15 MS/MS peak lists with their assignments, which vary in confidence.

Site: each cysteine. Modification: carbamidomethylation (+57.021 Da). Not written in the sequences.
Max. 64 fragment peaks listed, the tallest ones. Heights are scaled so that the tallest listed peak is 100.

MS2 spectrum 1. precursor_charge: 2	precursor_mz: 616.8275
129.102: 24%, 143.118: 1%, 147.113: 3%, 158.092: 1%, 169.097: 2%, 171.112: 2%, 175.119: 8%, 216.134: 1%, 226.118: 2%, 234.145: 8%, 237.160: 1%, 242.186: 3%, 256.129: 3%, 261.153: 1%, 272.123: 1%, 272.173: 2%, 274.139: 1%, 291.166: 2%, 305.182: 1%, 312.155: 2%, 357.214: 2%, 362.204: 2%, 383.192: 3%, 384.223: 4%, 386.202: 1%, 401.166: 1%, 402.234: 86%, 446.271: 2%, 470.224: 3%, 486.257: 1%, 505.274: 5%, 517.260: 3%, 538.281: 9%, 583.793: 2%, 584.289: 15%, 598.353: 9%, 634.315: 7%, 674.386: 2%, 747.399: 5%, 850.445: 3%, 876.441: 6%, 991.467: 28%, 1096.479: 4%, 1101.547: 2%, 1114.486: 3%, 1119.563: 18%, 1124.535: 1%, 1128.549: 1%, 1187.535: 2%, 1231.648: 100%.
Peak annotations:
- 158.09: y1-NH3
- 175.12: y1
- 242.19: b2
- 291.17: b5-H2O 2+
- 357.21: b3
- 486.26: b4
- 505.27: y5
- 634.32: y6
- 747.40: y7
- 876.44: y8
- 991.47: y9
- 1101.55: y10-H2O
- 1119.56: y10
Top hit: IKDELEATASR (secure)

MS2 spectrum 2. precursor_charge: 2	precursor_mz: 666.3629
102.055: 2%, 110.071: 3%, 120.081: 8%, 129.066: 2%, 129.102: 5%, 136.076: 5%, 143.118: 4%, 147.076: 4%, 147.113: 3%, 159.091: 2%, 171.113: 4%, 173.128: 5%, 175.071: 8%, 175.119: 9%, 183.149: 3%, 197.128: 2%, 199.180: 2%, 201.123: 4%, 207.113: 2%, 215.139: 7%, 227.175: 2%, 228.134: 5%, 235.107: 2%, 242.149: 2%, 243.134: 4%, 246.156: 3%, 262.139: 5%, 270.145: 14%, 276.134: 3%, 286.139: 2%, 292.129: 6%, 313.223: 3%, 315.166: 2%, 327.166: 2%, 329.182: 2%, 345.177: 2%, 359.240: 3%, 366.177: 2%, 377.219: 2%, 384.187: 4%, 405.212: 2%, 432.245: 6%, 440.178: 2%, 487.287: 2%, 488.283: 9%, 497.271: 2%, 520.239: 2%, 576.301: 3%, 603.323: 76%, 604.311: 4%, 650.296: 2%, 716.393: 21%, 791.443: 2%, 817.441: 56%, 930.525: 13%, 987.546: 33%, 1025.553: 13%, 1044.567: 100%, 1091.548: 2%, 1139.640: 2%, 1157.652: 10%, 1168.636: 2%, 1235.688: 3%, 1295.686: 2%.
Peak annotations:
- 102.06: immonium E
- 143.12: internal-IG-CO
- 147.08: a2
- 171.11: internal-IG
- 173.13: internal-SI-CO
- 175.07: b2
- 175.12: y1
- 197.13: internal-LT-H2O
- 201.12: internal-SI
- 215.14: internal-LT
- 228.13: internal-IGG
- 243.13: internal-EL
- 246.16: y2
- 270.15: b3-H2O
- 315.17: internal-SIGG
- 327.17: b4-H2O
- 329.18: internal-GGLT
- 345.18: b4
- 359.24: y3
- 384.19: b5-H2O
- 488.28: y4
- 497.27: b6-H2O
- 716.39: y6
- 817.44: y7
- 930.53: y8
- 987.55: y9
- 1044.57: y10
- 1139.64: y11-H2O
- 1157.65: y11
Top hit: SSIGGLTLDELAR (secure)

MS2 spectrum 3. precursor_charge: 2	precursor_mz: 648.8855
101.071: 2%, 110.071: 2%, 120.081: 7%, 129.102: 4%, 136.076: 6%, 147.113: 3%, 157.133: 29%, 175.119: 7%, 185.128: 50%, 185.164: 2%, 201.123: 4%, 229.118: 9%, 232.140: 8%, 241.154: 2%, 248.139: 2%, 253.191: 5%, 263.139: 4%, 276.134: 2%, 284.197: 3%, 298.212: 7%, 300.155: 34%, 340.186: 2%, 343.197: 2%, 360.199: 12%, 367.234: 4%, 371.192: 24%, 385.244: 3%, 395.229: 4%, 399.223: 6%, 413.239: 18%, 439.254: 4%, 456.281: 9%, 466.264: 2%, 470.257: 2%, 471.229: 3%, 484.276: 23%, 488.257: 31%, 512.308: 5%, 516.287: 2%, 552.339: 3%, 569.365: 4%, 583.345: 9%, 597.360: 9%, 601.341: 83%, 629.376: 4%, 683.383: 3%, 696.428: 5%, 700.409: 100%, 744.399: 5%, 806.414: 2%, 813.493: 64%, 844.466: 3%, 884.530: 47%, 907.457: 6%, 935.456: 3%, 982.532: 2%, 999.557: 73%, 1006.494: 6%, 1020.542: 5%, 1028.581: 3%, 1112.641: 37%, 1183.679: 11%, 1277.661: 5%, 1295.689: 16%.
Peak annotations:
- 101.07: immonium Q
- 157.13: a2
- 175.12: y1
- 185.13: b2
- 201.12: internal-LD-CO
- 229.12: internal-LD
- 232.14: y2
- 284.20: internal-ALV
- 298.21: b3
- 300.16: internal-ALD
- 360.20: y3
- 371.19: internal-ALDA
- 385.24: a4
- 395.23: b4-H2O
- 399.22: internal-DALV
- 413.24: b4
- 456.28: a5
- 466.26: b5-H2O
- 471.23: y4-NH3
- 484.28: b5
- 488.26: y4
- 569.37: a6
- 597.36: b6
- 601.34: y5
- 683.38: y6-NH3
- 696.43: b7
- 700.41: y6
- 813.49: y7
- 884.53: y8
- 982.53: y9-NH3
- 999.56: y9
- 1112.64: y10
- 1183.68: y11
Top hit: LALDALVIQQGR (secure)

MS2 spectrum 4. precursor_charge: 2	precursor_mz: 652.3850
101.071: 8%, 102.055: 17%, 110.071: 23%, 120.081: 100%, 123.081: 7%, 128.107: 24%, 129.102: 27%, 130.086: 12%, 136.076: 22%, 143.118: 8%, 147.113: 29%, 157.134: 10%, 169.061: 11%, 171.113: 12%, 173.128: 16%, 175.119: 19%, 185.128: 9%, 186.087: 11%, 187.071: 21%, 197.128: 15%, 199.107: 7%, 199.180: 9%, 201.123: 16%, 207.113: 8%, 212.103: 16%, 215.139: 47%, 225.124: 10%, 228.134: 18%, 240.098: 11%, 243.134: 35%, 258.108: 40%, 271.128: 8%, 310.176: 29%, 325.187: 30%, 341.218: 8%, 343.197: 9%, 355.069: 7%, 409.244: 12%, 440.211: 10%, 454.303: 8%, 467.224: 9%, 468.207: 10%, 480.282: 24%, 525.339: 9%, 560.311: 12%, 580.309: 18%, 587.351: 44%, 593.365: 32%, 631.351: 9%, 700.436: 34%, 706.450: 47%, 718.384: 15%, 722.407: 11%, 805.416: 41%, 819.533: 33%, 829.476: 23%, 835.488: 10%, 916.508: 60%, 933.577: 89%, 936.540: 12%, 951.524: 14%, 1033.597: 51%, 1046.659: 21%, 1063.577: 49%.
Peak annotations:
- 102.06: a1
- 129.10: y1-H2O
- 130.09: y1-NH3
- 136.08: immonium Y
- 147.11: y1
- 169.06: b2-H2O
- 187.07: b2
- 240.10: b3-H2O
- 258.11: b3
- 310.18: y2
- 341.22: internal-INL
- 409.24: y3
- 454.30: internal-INLL
- 467.22: b5-H2O
- 468.21: b5-NH3
- 480.28: y4
- 580.31: b6-H2O
- 593.37: y5
- 706.45: y6
- 819.53: y7
- 933.58: y8
- 1046.66: y9
Top hit: EGAINLLLAVYK (secure)

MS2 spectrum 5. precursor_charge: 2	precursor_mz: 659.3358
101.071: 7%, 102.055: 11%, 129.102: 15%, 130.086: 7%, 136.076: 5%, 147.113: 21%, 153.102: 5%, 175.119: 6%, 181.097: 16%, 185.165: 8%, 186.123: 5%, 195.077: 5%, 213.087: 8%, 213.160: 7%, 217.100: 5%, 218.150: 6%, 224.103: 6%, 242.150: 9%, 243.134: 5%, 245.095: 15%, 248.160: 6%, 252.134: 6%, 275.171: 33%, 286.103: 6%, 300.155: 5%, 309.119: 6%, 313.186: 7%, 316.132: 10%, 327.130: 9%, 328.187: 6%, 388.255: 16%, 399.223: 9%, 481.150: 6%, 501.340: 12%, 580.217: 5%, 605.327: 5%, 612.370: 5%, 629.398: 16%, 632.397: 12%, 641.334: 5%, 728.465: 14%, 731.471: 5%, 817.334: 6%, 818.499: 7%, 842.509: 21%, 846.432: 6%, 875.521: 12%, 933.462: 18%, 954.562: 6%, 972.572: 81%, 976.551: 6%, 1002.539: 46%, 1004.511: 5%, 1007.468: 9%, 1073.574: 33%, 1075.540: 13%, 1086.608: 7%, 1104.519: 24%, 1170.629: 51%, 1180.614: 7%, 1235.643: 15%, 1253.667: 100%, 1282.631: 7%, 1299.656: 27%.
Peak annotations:
- 101.07: immonium Q
- 129.10: y1-H2O
- 130.09: y1-NH3
- 147.11: y1
- 181.10: b2-CH4SO
- 217.10: a2
- 218.15: y2
- 242.15: internal-LGA
- 245.10: b2
- 252.13: b3-CH4SO
- 275.17: y3
- 316.13: b3
- 388.26: y4
- 501.34: y5
- 612.37: y6-NH3
- 629.40: y6
- 728.47: y7
- 817.33: b7
- 842.51: y8
- 1002.54: y9
- 1073.57: y10
- 1170.63: y11
Top hit: M(ox)PACNVQLLGAK (secure)

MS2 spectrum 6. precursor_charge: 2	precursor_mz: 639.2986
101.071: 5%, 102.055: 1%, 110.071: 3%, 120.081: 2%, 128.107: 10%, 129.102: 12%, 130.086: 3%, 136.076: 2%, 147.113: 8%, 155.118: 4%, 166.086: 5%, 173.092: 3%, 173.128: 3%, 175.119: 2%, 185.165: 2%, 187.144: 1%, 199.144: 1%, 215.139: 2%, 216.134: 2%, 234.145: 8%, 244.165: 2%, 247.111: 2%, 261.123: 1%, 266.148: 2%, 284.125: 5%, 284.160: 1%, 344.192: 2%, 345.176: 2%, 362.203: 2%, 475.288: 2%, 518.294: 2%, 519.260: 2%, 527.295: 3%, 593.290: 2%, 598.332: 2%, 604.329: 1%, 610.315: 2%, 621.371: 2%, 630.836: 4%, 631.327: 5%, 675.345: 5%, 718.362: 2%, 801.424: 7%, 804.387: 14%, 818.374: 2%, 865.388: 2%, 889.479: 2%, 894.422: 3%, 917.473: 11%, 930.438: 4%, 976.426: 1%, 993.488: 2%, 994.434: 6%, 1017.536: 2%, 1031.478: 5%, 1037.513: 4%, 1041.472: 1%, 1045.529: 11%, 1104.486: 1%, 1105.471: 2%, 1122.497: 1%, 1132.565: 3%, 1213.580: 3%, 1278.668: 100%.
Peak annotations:
- 101.07: immonium Q
- 129.10: y1-H2O
- 130.09: y1-NH3
- 147.11: y1
- 247.11: b2
- 518.29: y5
- 801.42: y7
- 1031.48: y9
Top hit: VM(ox)DDPWGSVQK (favoured); else VM(ox)DDPWGVSQK (outside chance)

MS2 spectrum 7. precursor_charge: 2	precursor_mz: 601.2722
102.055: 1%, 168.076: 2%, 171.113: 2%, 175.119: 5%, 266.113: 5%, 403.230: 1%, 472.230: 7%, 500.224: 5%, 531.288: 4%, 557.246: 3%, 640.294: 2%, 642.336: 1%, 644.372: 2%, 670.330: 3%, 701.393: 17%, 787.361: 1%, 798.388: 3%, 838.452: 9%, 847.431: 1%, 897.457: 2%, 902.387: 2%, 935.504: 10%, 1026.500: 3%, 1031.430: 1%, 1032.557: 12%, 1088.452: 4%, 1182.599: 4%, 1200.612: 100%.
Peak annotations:
- 102.06: immonium E
- 171.11: b2
- 640.29: y5
- 787.36: y6
- 902.39: y7
- 1031.43: y8
- 1088.45: y9
Top hit: LGEDFSENYK (probable)

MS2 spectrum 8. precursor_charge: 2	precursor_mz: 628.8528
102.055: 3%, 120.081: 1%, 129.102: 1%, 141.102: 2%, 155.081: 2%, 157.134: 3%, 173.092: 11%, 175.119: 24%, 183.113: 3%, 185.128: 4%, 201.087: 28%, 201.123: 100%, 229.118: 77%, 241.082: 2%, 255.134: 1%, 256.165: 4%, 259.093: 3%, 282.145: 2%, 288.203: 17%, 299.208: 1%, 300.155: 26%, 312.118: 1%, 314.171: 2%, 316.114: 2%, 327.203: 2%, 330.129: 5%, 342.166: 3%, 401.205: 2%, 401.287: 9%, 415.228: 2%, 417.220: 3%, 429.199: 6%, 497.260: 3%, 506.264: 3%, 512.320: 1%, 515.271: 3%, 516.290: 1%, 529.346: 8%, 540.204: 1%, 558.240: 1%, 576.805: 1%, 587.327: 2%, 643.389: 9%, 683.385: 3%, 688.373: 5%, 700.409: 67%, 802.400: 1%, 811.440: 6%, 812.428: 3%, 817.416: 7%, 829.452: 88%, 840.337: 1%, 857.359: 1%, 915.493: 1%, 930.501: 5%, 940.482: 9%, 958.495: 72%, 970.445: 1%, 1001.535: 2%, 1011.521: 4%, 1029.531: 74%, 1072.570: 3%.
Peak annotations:
- 102.06: immonium E
- 157.13: a2
- 175.12: y1
- 185.13: b2
- 256.17: b3
- 299.21: a4
- 327.20: b4
- 417.22: y4
- 516.29: y5
- 587.33: y6
- 688.37: y7
- 817.42: y8
- 930.50: y9
- 1001.54: y10
- 1072.57: y11
Top hit: LAAALETAVGQGR (probable)

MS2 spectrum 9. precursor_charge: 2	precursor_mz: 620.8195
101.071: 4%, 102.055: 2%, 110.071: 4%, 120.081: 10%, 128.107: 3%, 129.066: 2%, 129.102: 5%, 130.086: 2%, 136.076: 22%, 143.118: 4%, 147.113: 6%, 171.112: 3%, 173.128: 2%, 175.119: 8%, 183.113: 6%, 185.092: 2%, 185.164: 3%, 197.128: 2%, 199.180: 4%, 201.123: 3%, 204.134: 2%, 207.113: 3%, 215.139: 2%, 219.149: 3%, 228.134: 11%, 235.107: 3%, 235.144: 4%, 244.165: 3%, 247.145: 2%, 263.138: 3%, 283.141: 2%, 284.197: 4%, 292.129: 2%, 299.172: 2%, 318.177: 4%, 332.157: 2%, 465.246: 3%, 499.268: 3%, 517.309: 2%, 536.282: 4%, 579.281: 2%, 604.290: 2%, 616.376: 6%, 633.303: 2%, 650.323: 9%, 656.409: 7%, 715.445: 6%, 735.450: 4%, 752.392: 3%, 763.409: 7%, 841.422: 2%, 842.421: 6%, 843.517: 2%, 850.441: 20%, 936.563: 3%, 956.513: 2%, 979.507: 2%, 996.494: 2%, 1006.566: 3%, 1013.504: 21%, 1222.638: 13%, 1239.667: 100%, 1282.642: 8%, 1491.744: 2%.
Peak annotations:
- 101.07: a2
- 120.08: immonium F
- 129.07: b2
- 129.10: y1-H2O
- 130.09: y1-NH3
- 136.08: immonium Y
- 147.11: y1
- 204.13: y2
- 228.13: b3
- 299.17: internal-LNA
- 318.18: y3
- 465.25: y4
- 536.28: y5
- 633.30: y6-NH3
- 650.32: y6
- 763.41: y7
- 850.44: y8
- 1013.50: y9
Top hit: GAVYSLNAFNGK (secure)

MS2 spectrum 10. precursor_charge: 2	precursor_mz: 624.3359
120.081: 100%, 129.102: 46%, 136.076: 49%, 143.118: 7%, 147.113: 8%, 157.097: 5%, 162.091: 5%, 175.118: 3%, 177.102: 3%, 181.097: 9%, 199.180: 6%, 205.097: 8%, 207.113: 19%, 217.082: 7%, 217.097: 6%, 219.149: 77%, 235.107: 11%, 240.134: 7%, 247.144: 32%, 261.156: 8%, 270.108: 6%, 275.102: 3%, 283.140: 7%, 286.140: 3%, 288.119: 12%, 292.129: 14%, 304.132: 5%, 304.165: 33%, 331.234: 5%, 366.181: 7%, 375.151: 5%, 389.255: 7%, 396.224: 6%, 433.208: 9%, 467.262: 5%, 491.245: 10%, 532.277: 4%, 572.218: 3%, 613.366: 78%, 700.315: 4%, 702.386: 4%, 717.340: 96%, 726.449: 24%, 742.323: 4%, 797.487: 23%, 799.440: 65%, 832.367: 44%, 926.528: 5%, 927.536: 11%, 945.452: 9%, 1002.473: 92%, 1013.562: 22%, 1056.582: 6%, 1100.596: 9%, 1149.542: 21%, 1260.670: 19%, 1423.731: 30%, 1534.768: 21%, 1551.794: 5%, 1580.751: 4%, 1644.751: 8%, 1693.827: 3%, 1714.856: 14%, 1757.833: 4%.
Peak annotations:
- 120.08: immonium F
- 129.10: y1-H2O
- 147.11: y1
- 207.11: a2
- 217.10: b2-H2O
- 235.11: b2
- 270.11: internal-SEA-H2O
- 283.14: internal-PAN
- 288.12: internal-SEA
- 304.13: b3-H2O
- 331.23: y3
- 375.15: internal-SSEA
- 396.22: internal-LPAN
- 467.26: internal-PANIA
- 613.37: y6
- 726.45: y7
- 797.49: y8
- 926.53: y9
- 1013.56: y10
- 1100.60: y11
Top hit: FSSEALPANIAK (secure)

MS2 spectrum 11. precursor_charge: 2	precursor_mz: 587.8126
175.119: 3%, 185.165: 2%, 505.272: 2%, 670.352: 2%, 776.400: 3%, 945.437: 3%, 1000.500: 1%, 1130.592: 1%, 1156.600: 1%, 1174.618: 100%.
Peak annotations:
- 175.12: y1
- 185.17: a2
- 505.27: y4
- 670.35: b6
- 776.40: y6
- 945.44: y8-NH3
- 1000.50: b9
- 1174.62: precursor
Top hit: VIADRDTTQR (probable)

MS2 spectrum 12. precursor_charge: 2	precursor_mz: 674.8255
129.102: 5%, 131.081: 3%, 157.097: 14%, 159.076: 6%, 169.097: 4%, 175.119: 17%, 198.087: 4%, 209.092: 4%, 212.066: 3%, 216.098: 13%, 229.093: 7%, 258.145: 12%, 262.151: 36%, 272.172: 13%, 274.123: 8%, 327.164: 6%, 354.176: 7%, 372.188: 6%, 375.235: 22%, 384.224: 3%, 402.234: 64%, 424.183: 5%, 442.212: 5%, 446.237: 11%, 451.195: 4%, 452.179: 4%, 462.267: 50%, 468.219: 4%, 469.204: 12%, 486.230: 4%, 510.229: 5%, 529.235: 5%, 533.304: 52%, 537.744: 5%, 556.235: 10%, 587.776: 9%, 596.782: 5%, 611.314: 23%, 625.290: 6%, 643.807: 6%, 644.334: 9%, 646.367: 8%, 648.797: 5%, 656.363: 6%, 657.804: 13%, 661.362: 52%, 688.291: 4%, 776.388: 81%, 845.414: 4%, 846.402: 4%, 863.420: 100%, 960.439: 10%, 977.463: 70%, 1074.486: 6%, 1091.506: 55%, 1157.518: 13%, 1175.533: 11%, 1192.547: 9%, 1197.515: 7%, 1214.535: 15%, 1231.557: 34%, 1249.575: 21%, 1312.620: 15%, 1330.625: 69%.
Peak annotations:
- 129.10: a2
- 131.08: internal-GT-CO
- 157.10: b2
- 159.08: internal-GT
- 175.12: y1
- 198.09: internal-TN-H2O
- 216.10: internal-TN
- 229.09: internal-NN
- 258.15: b3
- 262.15: y2
- 354.18: b4-H2O
- 372.19: b4
- 375.24: y3
- 462.27: y4
- 468.22: b5-H2O
- 469.20: b5-NH3
- 486.23: b5
- 533.30: y5
- 537.74: y10-NH3 2+
- 556.24: b6-NH3
- 587.78: y11-H2O 2+
- 596.78: y11 2+
- 625.29: y12 2+
- 644.33: y6-NH3
- 661.36: y6
- 688.29: b7
- 776.39: y7
- 845.41: y8-H2O
- 846.40: y8-NH3
- 863.42: y8
- 960.44: y9-NH3
- 977.46: y9
- 1074.49: y10-NH3
- 1091.51: y10
- 1175.53: y11-NH3
- 1192.55: y11
- 1231.56: y12-H2O
- 1249.58: y12
Top hit: VGTNNSDQASLSR (secure)

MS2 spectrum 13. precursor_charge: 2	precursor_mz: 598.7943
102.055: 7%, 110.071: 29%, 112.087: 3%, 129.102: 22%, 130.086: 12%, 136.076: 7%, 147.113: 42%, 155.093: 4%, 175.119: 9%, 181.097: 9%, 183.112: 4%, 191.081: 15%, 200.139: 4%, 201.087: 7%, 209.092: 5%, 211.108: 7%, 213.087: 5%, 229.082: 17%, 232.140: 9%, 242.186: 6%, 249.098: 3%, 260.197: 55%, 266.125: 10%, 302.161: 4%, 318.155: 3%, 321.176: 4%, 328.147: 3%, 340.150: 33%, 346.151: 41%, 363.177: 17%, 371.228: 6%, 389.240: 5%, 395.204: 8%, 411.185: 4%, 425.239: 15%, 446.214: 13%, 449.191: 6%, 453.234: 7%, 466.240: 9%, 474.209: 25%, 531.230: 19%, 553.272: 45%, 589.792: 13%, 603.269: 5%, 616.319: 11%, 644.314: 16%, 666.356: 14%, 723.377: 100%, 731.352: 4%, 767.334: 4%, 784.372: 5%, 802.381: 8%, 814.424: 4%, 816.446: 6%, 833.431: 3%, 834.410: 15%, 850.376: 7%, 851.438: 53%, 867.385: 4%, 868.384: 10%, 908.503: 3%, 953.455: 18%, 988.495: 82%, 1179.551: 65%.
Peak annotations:
- 110.07: immonium H
- 112.09: immonium R-NH3
- 136.08: immonium Y
- 175.12: y1
- 181.10: a2
- 191.08: b2-H2O
- 209.09: b2
- 232.14: y2
- 266.13: internal-HQ
- 318.16: a3
- 346.15: b3
- 363.18: internal-PHQ
- 395.20: y3
- 446.21: a4
- 466.24: y4
- 474.21: b4
- 531.23: b5
- 553.27: y5
- 589.79: precursor-H2O 2+
- 616.32: a6
- 644.31: b6
- 666.36: y6
- 723.38: y7
- 731.35: b7
- 784.37: b8-H2O
- 802.38: b8
- 833.43: y8-H2O
- 834.41: y8-NH3
- 851.44: y8
- 988.50: y9
Top hit: (pyro)-QPHQGISAYGR (secure)

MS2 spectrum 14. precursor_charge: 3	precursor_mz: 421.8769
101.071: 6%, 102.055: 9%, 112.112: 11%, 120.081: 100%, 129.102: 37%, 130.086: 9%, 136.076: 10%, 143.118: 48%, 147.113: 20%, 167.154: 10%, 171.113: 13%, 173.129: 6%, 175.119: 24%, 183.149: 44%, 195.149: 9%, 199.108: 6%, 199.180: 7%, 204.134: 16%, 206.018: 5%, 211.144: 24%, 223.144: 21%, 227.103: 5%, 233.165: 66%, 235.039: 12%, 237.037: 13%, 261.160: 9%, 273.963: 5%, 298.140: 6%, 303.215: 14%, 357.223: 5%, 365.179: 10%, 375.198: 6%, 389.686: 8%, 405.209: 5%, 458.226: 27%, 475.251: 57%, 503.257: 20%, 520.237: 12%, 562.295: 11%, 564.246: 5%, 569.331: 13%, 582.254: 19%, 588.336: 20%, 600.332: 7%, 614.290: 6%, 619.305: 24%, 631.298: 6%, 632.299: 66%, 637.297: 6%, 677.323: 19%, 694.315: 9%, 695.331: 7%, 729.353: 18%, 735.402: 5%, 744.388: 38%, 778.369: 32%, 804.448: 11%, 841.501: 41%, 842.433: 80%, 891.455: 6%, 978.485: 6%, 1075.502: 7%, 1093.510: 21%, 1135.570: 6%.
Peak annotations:
- 143.12: a2
- 171.11: b2
- 175.12: y1
- 303.22: y2
- 389.69: y7 2+
- 562.30: y5
- 677.32: y6
- 778.37: y7
- 891.46: y8
- 978.49: y9
- 1075.50: y10-H2O
- 1093.51: y10
Top hit: AVDSLTDGSDKR (secure)

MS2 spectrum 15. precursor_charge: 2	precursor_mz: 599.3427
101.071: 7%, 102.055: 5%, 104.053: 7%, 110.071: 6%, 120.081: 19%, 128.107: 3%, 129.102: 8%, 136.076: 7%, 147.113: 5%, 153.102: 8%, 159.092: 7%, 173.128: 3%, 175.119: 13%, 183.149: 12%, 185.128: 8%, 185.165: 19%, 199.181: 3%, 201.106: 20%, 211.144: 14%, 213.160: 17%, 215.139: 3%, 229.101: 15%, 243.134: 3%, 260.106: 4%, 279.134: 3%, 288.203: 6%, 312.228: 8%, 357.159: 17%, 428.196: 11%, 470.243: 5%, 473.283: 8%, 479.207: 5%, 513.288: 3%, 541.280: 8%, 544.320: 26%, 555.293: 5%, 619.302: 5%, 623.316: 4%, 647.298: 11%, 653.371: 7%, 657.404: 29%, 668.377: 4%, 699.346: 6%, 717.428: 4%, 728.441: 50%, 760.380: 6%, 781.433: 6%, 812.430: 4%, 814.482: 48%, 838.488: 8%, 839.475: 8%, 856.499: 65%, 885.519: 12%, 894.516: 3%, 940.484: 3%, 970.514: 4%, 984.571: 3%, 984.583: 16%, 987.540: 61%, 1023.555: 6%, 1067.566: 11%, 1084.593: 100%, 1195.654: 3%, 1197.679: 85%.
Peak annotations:
- 101.07: immonium Q
- 104.05: immonium M
- 175.12: y1
- 183.15: a2
- 185.13: internal-AI
- 201.11: internal-PM-CO
- 211.14: b2
- 229.10: internal-PM
- 260.11: internal-MQ
- 288.20: y2
- 357.16: internal-PMQ
- 428.20: internal-PMQA
- 470.24: b4
- 473.28: y4
- 513.29: a5
- 541.28: b5
- 544.32: y5
- 657.40: y6
- 728.44: y7
- 839.48: y8-NH3
- 856.50: y8
- 970.51: y9-NH3
- 987.54: y9
- 1067.57: y10-NH3
- 1084.59: y10
- 1197.68: precursor
Top hit: IPMQAIANALR (secure)

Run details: The origin of the sample is Nicotiana benthamiana. The digestion used trypsin. Fragment m/z values are singly charged equivalents where a charge could be assigned, and as recorded otherwise.